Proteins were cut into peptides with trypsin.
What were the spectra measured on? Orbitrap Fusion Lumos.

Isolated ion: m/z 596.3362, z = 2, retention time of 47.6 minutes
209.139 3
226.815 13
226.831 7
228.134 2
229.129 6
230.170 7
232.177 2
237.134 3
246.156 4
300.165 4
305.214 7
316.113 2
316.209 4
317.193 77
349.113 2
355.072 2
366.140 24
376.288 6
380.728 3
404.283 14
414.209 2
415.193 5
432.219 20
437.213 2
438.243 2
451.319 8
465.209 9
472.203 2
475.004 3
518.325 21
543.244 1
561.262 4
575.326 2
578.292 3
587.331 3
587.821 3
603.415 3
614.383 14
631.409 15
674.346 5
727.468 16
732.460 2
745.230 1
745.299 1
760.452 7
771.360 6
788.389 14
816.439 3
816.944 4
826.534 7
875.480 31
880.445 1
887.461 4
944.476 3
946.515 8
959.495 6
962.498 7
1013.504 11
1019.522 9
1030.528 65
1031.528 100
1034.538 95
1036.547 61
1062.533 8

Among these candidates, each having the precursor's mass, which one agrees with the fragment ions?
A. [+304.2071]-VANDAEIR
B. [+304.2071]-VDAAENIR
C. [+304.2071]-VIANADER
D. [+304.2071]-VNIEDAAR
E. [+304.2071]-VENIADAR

D = [+304.2071]-VNIEDAAR. b and y ions matched to peaks: 2 for A, 2 for B, 2 for C, 12 for D and 6 for E.

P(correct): 99%
Identified fragments:
ion	m/z
y2-NH3+	229.129
y2+	246.156
y3-NH3+	300.165
intact tag	305.214
int(EDA)	316.113
y3+	317.193
a1+	376.288
b1+	404.283
y4-H2O+	414.209
y4-NH3+	415.193
y4+	432.219
int(NIED)	472.203
b2+	518.325
y5+	561.262
precursor-H2O++	587.331
precursor-NH3++	587.821
a3+	603.415
b3-NH3+	614.383
b3+	631.409
y6+	674.346
a4+	732.460
b4+	760.452
y7-NH3+	771.360
y7+	788.389
b5+	875.480
b6+	946.515